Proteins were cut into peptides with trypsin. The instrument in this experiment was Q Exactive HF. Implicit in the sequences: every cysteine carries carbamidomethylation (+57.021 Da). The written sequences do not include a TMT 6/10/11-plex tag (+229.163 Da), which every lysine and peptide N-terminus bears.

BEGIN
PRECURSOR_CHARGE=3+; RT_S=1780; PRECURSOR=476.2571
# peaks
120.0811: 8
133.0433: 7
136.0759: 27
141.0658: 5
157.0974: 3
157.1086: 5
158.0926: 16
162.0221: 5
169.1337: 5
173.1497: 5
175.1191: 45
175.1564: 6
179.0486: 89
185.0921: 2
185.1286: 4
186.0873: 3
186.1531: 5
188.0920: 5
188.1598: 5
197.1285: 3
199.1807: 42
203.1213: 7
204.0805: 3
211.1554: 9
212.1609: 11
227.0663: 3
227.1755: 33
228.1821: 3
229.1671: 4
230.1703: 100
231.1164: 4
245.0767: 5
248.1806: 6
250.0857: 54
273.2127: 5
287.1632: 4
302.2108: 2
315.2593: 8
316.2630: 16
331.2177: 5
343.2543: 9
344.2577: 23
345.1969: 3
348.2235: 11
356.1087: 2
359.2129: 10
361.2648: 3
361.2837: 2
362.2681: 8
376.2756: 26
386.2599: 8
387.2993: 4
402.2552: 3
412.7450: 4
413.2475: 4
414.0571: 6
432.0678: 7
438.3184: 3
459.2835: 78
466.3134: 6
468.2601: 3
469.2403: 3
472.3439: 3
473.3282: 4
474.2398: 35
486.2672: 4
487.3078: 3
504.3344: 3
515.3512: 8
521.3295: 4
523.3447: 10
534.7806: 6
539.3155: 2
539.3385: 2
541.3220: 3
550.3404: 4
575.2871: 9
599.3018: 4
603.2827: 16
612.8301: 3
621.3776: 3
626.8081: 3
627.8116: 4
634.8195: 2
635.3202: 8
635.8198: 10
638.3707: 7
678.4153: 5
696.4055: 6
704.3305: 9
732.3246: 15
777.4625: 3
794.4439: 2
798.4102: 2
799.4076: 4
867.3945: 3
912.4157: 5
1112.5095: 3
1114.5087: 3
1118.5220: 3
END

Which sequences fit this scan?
{"EDEEYKR": 0.95}

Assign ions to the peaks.
175.1191 y1; 348.2235 y3++; 412.7450 y4++; 534.7806 y6++; 359.2129 b1; 474.2398 b2; 603.2827 b3; 732.3246 b4; 157.1086 y1-H2O; 158.0926 y1-NH3; 515.3512 y2-NH3; 678.4153 y3-NH3; 468.2601 y5-H2O++; 331.2177 a1; 575.2871 a3; 704.3305 a4; 136.0759 imm Y; 230.1703 whole tag; 413.2475 y4++ isotope